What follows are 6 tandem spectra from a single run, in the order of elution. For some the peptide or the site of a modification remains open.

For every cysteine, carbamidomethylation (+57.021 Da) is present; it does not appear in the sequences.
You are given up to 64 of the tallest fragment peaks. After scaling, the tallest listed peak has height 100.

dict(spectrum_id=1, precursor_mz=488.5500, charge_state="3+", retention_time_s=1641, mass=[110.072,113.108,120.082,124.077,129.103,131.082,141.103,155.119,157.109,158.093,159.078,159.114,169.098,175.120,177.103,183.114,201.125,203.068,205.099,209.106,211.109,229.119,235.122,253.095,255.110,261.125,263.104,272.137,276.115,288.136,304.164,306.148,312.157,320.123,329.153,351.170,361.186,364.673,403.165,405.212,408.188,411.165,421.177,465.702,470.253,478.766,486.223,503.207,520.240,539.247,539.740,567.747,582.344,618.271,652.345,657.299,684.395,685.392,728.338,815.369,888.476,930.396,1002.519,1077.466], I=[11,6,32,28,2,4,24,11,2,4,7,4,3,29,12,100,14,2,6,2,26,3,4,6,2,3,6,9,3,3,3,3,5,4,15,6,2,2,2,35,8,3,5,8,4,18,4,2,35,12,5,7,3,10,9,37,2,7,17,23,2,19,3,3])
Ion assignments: 175.120 y1, 304.164 y2, 405.212 y3, 520.240 y4, 657.299 y5, 329.153 y5 2+, 728.338 y6, 364.673 y6 2+, 815.369 y7, 408.188 y7 2+, 930.396 y8, 465.702 y8 2+, 1077.466 y9, 567.747 y10 2+, 618.271 y11 2+, 229.119 b2, 157.109 y1-H2O, 158.093 y1-NH3, 211.109 b2-H2O, 312.157 b3-H2O, 201.125 a2, 131.082 TG-CO internal, 159.078 TG internal, 177.103 GF-CO internal, 203.068 DS internal, 205.099 GF internal, 209.106 AH internal, 253.095 HD internal, 263.104 FD internal, 288.136 TGF-H2O internal, 306.148 TGF internal, 320.123 GFD internal, 411.165 DSAH internal, 421.177 TGFD internal, 110.072 imm. H, 120.082 imm. F
Call: (ac)-SVTGFDSAHDTER
Assignment confidence: fairly confident, 90%
Formula: C60H90N18O25
Error: -2.9 ppm
Explained intensity: 60%
Bonds covered: 11 of 12
From protein: Protein-glutamine gamma-glutamyltransferase 4 (TGM4, P49221)
Location: 288-300
Taxon: Homo sapiens
Precursor neutral mass: 1462.628 Da

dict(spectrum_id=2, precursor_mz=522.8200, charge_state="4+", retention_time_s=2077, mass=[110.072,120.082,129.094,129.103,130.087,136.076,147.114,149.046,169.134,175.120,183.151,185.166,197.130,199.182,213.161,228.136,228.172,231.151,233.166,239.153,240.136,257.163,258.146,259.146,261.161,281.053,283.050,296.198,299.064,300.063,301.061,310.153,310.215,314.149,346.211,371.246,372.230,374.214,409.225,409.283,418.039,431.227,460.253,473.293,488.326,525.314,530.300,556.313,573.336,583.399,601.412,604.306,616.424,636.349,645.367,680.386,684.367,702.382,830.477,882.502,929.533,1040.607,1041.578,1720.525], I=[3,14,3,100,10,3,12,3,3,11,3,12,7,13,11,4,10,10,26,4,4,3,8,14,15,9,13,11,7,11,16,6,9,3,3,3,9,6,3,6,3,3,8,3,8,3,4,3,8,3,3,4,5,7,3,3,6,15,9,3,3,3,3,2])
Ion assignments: 147.114 y1, 346.211 y3, 460.253 y4, 573.336 y5, 702.382 y6, 830.477 y7, 680.386 y12 2+, 488.326 b4, 616.424 b5, 129.103 y1-H2O, 130.087 y1-NH3, 257.163 y2-H2O, 258.146 y2-NH3, 556.313 y5-NH3, 684.367 y6-H2O, 259.146 b2-NH3, 371.246 b3-H2O, 372.230 b3-NH3, 314.149 NAQ internal, 431.227 SSKQ internal, 120.082 imm. F
Call: KFIVKLSSKQVKEINAQK
Assignment confidence: confident, 99%
Formula: C95H166N26O26
Error: +2.0 ppm
Explained intensity: 46%
Bonds covered: 9 of 17
From protein: Protein-glutamine gamma-glutamyltransferase 4 (TGM4, P49221)
Location: 661-678
Taxon: Homo sapiens
Precursor neutral mass: 2087.251 Da

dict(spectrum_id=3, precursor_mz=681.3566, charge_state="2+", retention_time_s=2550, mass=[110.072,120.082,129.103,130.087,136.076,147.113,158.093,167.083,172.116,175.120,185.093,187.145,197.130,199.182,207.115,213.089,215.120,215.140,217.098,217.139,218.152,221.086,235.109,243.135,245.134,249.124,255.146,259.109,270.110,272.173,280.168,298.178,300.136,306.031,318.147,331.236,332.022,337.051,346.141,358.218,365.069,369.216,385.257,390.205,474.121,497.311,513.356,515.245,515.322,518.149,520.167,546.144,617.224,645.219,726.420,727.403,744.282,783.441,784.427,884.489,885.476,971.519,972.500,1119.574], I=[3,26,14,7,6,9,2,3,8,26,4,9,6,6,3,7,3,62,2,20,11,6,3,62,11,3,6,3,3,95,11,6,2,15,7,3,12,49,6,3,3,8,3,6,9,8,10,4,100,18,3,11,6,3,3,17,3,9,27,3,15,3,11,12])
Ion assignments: 147.113 y1, 218.152 y2, 331.236 y3, 515.322 y5, 727.403 y7, 784.427 y8, 885.476 y9, 972.500 y10, 1119.574 y11, 243.135 b2, 390.205 b3, 129.103 y1-H2O, 130.087 y1-NH3, 497.311 y5-H2O, 215.140 a2, 167.083 PS-H2O internal, 185.093 PS internal, 207.115 FS-CO internal, 213.089 PN(deam) internal, 217.098 FS-H2O internal, 235.109 FS internal, 270.110 GPN(deam) internal, 280.168 PSI-H2O internal, 298.178 PSI internal, 369.216 PSIA internal, 120.082 imm. F
Call: LEFSTGPN(deam)PSIAK
Assignment confidence: confident, 99%
Formula: C61H96N14O21
Error: +8.2 ppm
Explained intensity: 53%
Bonds covered: 9 of 12
From protein: Protein-glutamine gamma-glutamyltransferase 4 (TGM4, P49221)
Location: 60-72
Taxon: Homo sapiens
Precursor neutral mass: 1360.699 Da

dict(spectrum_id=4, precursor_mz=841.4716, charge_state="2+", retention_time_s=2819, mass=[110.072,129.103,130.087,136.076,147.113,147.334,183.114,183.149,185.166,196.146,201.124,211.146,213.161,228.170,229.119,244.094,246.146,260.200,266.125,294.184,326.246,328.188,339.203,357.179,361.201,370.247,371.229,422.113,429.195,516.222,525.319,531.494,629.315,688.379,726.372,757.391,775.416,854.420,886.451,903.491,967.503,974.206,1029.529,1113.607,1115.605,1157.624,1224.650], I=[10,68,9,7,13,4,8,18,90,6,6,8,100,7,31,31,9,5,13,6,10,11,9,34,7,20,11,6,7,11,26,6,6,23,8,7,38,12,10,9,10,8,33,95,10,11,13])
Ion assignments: 147.113 y1, 260.200 y2, 525.319 y4, 688.379 y5, 775.416 y6, 1113.607 y9, 213.161 b2, 326.246 b3, 1157.624 b10, 129.103 y1-H2O, 130.087 y1-NH3, 370.247 y3-H2O, 371.229 y3-NH3, 886.451 y7-NH3, 1224.650 y10-NH3, 185.166 a2, 183.149 PL-CO internal, 201.124 LN(deam)-CO internal, 211.146 PL internal, 229.119 LN(deam) internal, 244.094 N(deam)Q internal, 266.125 HQ internal, 328.188 VLN(deam) internal, 339.203 QPL internal, 357.179 LN(deam)Q internal, 516.222 QSYH internal, 110.072 imm. H, 136.076 imm. Y
Call: LVLN(deam)QPLQSYHQLK
Assignment confidence: leaning, 75%
Next best: LVLNQ(deam)PLQSYHQLK (doubtful, 20%)
From protein: Protein-glutamine gamma-glutamyltransferase 4 (TGM4, P49221)
Location: 46-59
Taxon: Homo sapiens
Precursor neutral mass: 1680.929 Da

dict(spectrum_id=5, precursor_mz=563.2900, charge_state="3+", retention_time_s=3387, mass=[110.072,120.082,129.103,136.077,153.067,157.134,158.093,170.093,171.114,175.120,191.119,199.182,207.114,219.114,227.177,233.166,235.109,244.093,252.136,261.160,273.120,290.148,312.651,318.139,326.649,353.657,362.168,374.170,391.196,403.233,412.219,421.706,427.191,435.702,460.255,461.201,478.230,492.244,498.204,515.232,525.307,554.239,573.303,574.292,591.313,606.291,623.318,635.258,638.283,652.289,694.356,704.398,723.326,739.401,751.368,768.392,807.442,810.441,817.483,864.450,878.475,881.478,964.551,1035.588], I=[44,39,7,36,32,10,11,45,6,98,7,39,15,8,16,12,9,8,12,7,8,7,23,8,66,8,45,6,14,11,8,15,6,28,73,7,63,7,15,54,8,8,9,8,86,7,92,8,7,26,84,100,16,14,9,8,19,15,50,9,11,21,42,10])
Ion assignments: 175.120 y1, 391.196 y3, 478.230 y4, 591.313 y5, 704.398 y6, 817.483 y7, 964.551 y8, 1035.588 y9, 158.093 y1-NH3, 374.170 y3-NH3, 461.201 y4-NH3, 573.303 y5-H2O, 574.292 y5-NH3, 252.136 b2-H2O, 498.204 b4-H2O, 635.258 b5-H2O, 318.139 b5-H2O 2+, 353.657 b6-H2O 2+, 427.191 b7-H2O 2+, 191.119 AF-CO internal, 199.182 LL-CO internal, 219.114 AF internal, 227.177 LL internal, 233.166 FL-CO internal, 261.160 FL internal, 110.072 imm. H, 120.082 imm. F
Call: (ac)-QVMDHAFLLLSSER
Assignment confidence: confident, 99%
Formula: C74H118N20O23S
Error: +4.9 ppm
Explained intensity: 46%
Bonds covered: 8 of 13
From protein: Protein-glutamine gamma-glutamyltransferase 4 (TGM4, P49221)
Location: 449-462
Taxon: Homo sapiens
Precursor neutral mass: 1686.848 Da

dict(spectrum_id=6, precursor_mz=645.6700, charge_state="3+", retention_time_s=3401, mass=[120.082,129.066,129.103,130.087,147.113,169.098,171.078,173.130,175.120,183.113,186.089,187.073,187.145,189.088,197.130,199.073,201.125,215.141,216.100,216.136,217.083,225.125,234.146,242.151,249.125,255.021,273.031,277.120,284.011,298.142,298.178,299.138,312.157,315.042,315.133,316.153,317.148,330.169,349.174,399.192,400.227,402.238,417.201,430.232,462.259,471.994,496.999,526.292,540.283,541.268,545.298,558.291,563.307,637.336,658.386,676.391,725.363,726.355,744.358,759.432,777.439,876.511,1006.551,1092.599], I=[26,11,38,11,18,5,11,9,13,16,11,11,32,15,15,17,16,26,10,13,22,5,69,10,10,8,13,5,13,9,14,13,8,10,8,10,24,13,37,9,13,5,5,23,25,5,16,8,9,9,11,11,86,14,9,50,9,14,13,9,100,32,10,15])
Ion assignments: 147.113 y1, 234.146 y2, 349.174 y3, 462.259 y4, 563.307 y5, 676.391 y6, 777.439 y7, 876.511 y8, 189.088 b2, 317.148 b3, 430.232 b4, 558.291 b5, 744.358 b7, 129.103 y1-H2O, 130.087 y1-NH3, 216.136 y2-H2O, 545.298 y5-H2O, 658.386 y6-H2O, 759.432 y7-H2O, 171.078 b2-H2O, 299.138 b3-H2O, 540.283 b5-H2O, 541.268 b5-NH3, 402.238 a4, 173.130 VT-CO internal, 183.113 VT-H2O internal, 186.089 QG internal, 187.073 GQ(deam) internal, 187.145 TL-CO internal, 197.130 TL-H2O internal, 199.073 SE-H2O internal, 201.125 VT internal, 215.141 TL internal, 216.100 SQ internal, 217.083 SE internal, 242.151 QI internal, 298.142 Q(deam)VS-H2O internal, 312.157 EVT-H2O internal, 315.133 QGQ(deam) internal, 316.153 Q(deam)VS internal, 330.169 EVT internal, 417.201 SEVT internal
Call: TSQIQGQ(deam)VSEVTLTLDSK
Assignment confidence: fairly confident, 95%
Formula: C81H139N21O33
Error: +1.9 ppm
Explained intensity: 78%
Bonds covered: 13 of 17
From protein: Protein-glutamine gamma-glutamyltransferase 4 (TGM4, P49221)
Location: 529-546
Taxon: Homo sapiens
Precursor neutral mass: 1933.988 Da

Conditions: The specimen is from Homo sapiens. Proteolysis was carried out with trypsin. Fragmentation used: HCD.